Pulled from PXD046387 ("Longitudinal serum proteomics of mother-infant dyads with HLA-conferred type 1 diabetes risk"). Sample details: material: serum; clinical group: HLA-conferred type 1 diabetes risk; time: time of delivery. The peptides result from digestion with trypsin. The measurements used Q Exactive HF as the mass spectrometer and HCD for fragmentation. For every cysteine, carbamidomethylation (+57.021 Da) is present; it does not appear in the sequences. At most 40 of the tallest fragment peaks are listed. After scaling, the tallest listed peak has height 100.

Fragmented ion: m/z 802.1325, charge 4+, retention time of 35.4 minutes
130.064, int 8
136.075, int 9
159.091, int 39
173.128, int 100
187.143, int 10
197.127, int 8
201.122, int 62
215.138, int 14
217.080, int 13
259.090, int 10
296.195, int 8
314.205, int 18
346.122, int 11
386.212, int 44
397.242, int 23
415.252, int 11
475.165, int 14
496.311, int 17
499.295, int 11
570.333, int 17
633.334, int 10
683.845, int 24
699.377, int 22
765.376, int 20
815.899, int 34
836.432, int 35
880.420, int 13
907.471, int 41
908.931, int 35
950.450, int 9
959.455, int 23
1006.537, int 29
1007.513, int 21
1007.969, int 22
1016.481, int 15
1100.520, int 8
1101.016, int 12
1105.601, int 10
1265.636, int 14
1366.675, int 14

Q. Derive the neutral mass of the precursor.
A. In daltons, 3204.501, from (m/z − 1.00728) × 4.

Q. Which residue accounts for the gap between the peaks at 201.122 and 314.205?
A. Difference 113.083, in line with leucine or isoleucine (L/I) (residue mass 113.084).

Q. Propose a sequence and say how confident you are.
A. SILTVSEEEWNTGETYTCVVAHEALPNR, near certain

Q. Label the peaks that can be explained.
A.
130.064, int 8 ?
136.075, int 9 Imm-Y
159.091, int 39 Imm-W
173.128, int 100 a2
187.143, int 10 internal LT-CO
197.127, int 8 internal LT-H2O
201.122, int 62 b2
215.138, int 14 internal LT
217.080, int 13 internal SE
259.090, int 10 internal EE
296.195, int 8 b3-H2O
314.205, int 18 b3
346.122, int 11 internal SEE
386.212, int 44 y3
397.242, int 23 b4-H2O
415.252, int 11 b4
475.165, int 14 internal SEEE
496.311, int 17 b5-H2O
499.295, int 11 y4
570.333, int 17 y5
633.334, int 10 ?
683.845, int 24 y12²⁺
699.377, int 22 y6
765.376, int 20 y13²⁺
815.899, int 34 y14²⁺
836.432, int 35 y7
880.420, int 13 y15²⁺
907.471, int 41 y8
908.931, int 35 y16²⁺
950.450, int 9 y17-H2O²⁺
959.455, int 23 y17²⁺
1006.537, int 29 y9
1007.513, int 21 ?
1007.969, int 22 y18-NH3²⁺
1016.481, int 15 y18²⁺
1100.520, int 8 ?
1101.016, int 12 ?
1105.601, int 10 y10
1265.636, int 14 y11
1366.675, int 14 y12

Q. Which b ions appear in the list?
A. b2, b3 and b4.

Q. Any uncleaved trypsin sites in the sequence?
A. No missed sites.

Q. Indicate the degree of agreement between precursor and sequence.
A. The calculated m/z comes out at 802.1331, for an error of -0.8 ppm.

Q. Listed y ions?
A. y3, y4, y5, y6, y7, y8, y9, y10, y11, y12, y13, y14, y15, y16, y17 and y18.